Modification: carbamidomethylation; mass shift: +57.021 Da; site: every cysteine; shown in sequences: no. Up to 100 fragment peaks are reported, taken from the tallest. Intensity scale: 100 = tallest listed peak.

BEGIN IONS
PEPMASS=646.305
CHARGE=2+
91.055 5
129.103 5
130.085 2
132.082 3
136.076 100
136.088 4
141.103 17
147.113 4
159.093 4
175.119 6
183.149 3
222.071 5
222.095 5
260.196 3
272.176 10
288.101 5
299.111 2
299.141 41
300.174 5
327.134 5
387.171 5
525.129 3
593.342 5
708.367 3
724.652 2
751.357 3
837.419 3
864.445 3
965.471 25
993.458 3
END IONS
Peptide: YYGAEDLSFAR, probability 0.90
Elemental formula: C59H82N14O19
Bond coverage: 5 of 10
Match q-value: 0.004
Protein: PhoD-like phosphatase metallophosphatase domain-containing protein (SMACR_02647, A0A8S9A6Y5)
Taxon: Sordaria macrospora
Neutral mass: 1290.595 Da
Order taken from the database: G3-A4, L7-A10
Annotation: 136.076 = Imm-Y, 175.119 = y1+, 299.141 = a2+, 327.134 = b2+, 593.342 = y5+, 708.367 = y6+, 837.419 = y7+, 965.471 = y9+

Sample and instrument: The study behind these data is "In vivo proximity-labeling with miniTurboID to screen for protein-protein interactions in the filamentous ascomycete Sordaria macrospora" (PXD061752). Material from Sordaria macrospora was analysed. Sample conditions: material: mycelium, biotin affinity-enriched proteins; medium: Biomalt maize medium. The digest was prepared with trypsin. Instrument for these spectra: Q Exactive HF. Peaks come from MaxQuant's processed lists, in which most multiply charged fragments are given as 1+.